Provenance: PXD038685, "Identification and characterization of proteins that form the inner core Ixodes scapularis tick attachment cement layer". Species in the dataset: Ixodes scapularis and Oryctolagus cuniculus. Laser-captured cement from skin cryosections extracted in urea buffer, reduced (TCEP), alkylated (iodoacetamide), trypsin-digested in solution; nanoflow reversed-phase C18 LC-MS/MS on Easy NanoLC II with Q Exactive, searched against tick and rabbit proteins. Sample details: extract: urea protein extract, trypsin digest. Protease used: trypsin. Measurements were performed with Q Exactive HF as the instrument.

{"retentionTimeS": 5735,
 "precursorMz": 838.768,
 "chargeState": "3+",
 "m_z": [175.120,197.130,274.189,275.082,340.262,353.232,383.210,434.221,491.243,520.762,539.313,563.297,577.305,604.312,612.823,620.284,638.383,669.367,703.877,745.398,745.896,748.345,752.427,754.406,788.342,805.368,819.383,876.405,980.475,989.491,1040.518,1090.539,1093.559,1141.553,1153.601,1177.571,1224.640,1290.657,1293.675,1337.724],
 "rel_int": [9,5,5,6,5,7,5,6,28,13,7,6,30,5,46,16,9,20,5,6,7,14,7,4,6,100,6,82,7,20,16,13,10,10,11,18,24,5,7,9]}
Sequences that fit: {"RPVWVNC[Carbamidomethyl]QLALSTLAGQEGC[Carbamidomethyl]VR": 0.99}
Modified residues: carbamidomethylation on C7 and carbamidomethylation on C20 | Molecular formula: C107H176N34O32S2 | Share of listed intensity explained: 90% | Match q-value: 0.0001 | Neutral mass: 2513.282 Da | Residues whose order the peaks leave open: R1-V3, C7-Q8
What each peak is: y1 = 175.120, internal PV = 197.130, y2 = 274.189, internal NC[Carbamidomethyl] = 275.082, b3 = 353.232, internal PVW = 383.210, y3 = 434.221, y4 = 491.243, b8++ = 520.762, b4 = 539.313, b9++ = 577.305, b10-NH3++ = 604.312, b10++ = 612.823, y5 = 620.284, b5 = 638.383, b11++ = 669.367, b12-H2O++ = 703.877, y6 = 748.345, b6 = 752.427, b13-H2O++ = 754.406, y7-NH3 = 788.342, y7 = 805.368, y8 = 876.405, y9 = 989.491, b8 = 1040.518, y10 = 1090.539, b9 = 1153.601, y11 = 1177.571, b10 = 1224.640, y12 = 1290.657, b11 = 1337.724